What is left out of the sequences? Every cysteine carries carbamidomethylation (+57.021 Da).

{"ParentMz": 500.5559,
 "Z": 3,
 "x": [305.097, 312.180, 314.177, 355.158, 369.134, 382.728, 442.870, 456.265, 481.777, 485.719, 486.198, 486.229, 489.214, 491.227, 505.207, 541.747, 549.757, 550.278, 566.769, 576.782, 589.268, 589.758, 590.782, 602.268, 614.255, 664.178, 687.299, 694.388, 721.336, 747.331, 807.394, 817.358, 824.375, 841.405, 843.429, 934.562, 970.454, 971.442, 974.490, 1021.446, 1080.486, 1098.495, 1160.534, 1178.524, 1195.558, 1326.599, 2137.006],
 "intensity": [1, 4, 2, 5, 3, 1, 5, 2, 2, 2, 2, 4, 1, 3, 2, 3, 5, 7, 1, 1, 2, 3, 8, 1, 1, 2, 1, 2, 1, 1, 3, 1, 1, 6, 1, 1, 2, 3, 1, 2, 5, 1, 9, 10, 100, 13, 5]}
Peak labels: 1195.558 (y(9)); 1326.599 (y(10)); 1178.524 (y(9)-17); 550.278 (y(4)); 841.405 (y(6)); 1080.486 (y(8)-18); 549.757 (y(8)^2); 442.870 (y(10)^3); 355.158 (int(PQE)); 312.180 (y(2)); 486.198 (int(MPQE)); 589.268 (y(9)-18^2); 970.454 (y(7)); 485.719 (y(7)^2); 305.097 (b(2)); 747.331 (int(PQEQYT)); 1098.495 (y(8)); 824.375 (y(6)-17)
Putative peptide: (ac)-MMPQEQYTHHR
Confidence: almost certain
Formula: C63H94N20O19S2; Calculated mass: 1498.6446 Da; Error: +0.9 ppm; Explained intensity: 70%; Bonds covered: 7 of 10; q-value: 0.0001

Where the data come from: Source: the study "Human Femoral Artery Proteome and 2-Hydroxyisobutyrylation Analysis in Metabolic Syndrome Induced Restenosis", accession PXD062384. The specimen is from Homo sapiens. Protein cleavage by trypsin. The experiment used timsTOF Pro as its mass spectrometer. The software merged each recognised isotope cluster into one peak at charge 1.